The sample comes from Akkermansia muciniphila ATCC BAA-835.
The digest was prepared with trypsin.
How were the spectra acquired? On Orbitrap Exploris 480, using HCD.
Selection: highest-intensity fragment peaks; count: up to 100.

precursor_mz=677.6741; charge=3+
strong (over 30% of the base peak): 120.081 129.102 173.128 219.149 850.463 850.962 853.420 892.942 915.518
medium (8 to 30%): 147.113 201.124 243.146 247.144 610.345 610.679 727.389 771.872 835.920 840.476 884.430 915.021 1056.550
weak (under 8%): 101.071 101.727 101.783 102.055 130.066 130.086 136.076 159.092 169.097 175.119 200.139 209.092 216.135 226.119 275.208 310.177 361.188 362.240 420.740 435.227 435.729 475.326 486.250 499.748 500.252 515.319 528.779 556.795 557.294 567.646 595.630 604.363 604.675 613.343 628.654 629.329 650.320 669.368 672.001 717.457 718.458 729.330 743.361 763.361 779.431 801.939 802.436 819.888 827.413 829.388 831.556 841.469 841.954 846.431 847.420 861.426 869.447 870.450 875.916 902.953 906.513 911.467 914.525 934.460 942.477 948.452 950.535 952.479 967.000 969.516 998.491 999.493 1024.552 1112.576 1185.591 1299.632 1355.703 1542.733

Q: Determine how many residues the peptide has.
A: The peptide has 16 residues.

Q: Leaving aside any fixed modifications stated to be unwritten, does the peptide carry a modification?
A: No, none to report.

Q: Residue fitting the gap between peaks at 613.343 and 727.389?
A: The gap equals 114.046 and corresponds to asparagine (N), which has a residue mass of 114.043.

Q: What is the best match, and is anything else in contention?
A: FVNKGWNESELNRFYK - near certain, 99%

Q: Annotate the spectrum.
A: 129.10 y1-18, 120.08 imm. F, 219.15 a2, 892.94 y14^2+, 771.87 y12^2+, 835.92 y13^2+, 147.11 y1, 247.14 b2, 1056.55 y8, 884.43 y14-17^2+, 840.48 y6, 727.39 y5, 130.09 y1-17, 969.52 y7, 136.08 imm. Y, 595.63 y14^3+, 942.48 y15^2+, 102.06 imm. E, 672.00 parent-17^3+, 528.78 y8^2+, 1185.59 y9, 1299.63 y10, 361.19 b3, 763.36 y12-17^2+, 743.36 y11^2+, 650.32 y10^2+, 310.18 y2, 1542.73 y12, 613.34 y4, 420.74 y6^2+, 486.25 int NKGW, 628.65 y15^3+, 159.09 imm. W, 846.43 b7, 827.41 y13-17^2+, 861.43 b14^2+